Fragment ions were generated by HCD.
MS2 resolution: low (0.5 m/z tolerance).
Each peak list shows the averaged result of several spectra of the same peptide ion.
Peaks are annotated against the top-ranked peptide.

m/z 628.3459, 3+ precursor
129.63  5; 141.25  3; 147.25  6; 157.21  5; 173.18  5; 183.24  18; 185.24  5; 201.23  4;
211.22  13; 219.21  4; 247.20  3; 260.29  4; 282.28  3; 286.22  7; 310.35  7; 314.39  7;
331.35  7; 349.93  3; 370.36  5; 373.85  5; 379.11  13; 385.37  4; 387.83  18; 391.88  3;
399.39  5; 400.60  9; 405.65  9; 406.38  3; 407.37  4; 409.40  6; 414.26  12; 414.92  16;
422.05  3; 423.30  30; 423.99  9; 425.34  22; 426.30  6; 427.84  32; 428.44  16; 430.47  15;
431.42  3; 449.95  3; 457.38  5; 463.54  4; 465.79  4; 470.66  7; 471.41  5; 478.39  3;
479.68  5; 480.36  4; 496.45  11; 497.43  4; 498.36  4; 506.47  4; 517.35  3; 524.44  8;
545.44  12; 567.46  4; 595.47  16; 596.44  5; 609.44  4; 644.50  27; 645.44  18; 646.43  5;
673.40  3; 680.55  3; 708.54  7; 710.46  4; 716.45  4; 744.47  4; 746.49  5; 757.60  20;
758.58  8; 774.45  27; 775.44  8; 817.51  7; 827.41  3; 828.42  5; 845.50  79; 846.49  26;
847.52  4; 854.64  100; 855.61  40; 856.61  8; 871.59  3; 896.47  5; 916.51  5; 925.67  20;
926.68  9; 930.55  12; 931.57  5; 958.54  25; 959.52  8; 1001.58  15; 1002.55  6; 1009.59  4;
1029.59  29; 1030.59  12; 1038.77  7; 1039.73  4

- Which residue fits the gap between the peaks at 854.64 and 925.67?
  The interval measures 71.03 and matches alanine (A), residue mass 71.04.

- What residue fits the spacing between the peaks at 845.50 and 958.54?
  That is a gap of 113.04, so it matches leucine or isoleucine (L/I) (residue mass 113.08).

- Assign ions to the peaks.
  854.64 y8, 845.50 b8, 855.61 y8 isotope, 427.84 y8^2, 423.30 b8^2, 1029.59 b10, 644.50 y6, 774.45 b7, 846.49 b8 isotope, 958.54 b9, 757.60 y7, 925.67 y9, 387.83 b7^2, 430.47 y4, 1030.59 b10 isotope, 545.44 y5, 926.68 y9 isotope, 775.44 b7 isotope, 959.52 b9 isotope, 758.58 y7 isotope, 1038.77 y10, 331.35 y3, 147.25 y1, 828.42 b8-NH3, 260.29 y2, 1039.73 y10 isotope, 517.35 b5, 431.42 y4 isotope

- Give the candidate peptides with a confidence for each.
  TGRDSQEALAPLVDVALK
Certainty: 99%

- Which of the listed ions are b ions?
  b5, b7, b8, b9 and b10.

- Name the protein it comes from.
  Phosphoglucomutase, cytoplasmic 2 (P93805), residues 549 to 566.

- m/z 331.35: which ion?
  That peak, m/z 331.35, is y3: the last 3 residues (ALK), charge 1+.